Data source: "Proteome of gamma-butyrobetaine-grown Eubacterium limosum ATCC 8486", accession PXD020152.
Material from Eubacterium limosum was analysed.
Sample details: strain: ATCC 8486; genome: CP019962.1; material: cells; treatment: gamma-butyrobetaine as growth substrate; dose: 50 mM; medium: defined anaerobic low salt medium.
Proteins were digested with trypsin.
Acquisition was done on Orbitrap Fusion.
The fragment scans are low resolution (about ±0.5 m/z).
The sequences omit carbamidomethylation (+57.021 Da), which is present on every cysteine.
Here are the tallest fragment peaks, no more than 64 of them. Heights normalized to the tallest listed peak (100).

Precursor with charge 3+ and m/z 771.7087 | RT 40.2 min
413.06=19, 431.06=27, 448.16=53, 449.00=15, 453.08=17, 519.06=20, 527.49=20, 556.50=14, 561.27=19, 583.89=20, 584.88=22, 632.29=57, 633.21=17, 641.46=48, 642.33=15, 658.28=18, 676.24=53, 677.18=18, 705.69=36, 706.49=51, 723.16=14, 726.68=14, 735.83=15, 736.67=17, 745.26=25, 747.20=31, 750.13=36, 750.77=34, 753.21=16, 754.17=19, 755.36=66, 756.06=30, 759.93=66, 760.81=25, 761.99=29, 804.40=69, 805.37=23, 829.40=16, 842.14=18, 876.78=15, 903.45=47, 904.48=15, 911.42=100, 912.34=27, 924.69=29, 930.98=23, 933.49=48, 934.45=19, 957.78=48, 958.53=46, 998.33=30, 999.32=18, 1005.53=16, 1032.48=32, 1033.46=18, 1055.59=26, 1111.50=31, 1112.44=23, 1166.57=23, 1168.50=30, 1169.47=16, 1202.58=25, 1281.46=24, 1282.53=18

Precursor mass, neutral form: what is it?
(m/z − 1.00728) × 3 = 2312.104 Da.

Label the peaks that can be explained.
y4	448.16
y5	561.27
y6	676.24
y7	804.40
y8	903.45
y9	1032.48
y11	1202.58
y17^2+	930.98
b4	453.08
b9	998.33
b10	1111.50
b10^2+	556.50
b11	1168.50
b11^2+	584.88
b12^2+	641.46
b13^2+	705.69
b14^2+	755.36
b17^2+	933.49
b19^2+	1055.59
b7-H2O	753.21
b12-H2O^2+	632.29
y12^2+ or y6-H2O	658.28
y4 iso1	449.00
y6 iso1	677.18
y7 iso1	805.37
y8 iso1	904.48
b9 iso1	999.32
y9 iso1	1033.46
b10 iso1	1112.44
b11 iso1	1169.47

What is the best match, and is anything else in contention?
FSFASACNLLGLEVQDLDEGK
Est. probability: 0.99

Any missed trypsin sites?
There are none.